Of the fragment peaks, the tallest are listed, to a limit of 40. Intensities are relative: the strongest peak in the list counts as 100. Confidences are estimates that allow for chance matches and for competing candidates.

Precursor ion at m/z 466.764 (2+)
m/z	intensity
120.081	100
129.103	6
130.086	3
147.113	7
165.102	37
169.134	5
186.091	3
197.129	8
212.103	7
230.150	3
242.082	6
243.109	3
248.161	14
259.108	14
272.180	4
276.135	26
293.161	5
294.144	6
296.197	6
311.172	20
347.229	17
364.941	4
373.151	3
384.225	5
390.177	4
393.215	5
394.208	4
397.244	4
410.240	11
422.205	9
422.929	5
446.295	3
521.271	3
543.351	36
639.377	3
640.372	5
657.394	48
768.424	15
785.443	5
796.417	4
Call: FQNPVVTK 0.99
PTMs: none; Matched intensity: 80%
Identified fragments:
120.081	imm(F)
129.103	y1-H2O
130.086	y1-NH3
147.113	y1
169.134	int. PV-CO
197.129	int. PV
212.103	int. NP
230.150	y2-H2O
243.109	int. QN
248.161	y2
259.108	b2-NH3
272.180	y5²⁺
276.135	b2
296.197	int. PVV
311.172	int. NPV
347.229	y3
373.151	b3-NH3
384.225	y7-H2O²⁺
390.177	b3
397.244	int. PVVT
410.240	int. NPVV
446.295	y4
543.351	y5
639.377	y6-H2O
640.372	y6-NH3
657.394	y6
768.424	y7-NH3

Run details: Sample origin: Homo sapiens. The data were collected using HCD fragmentation.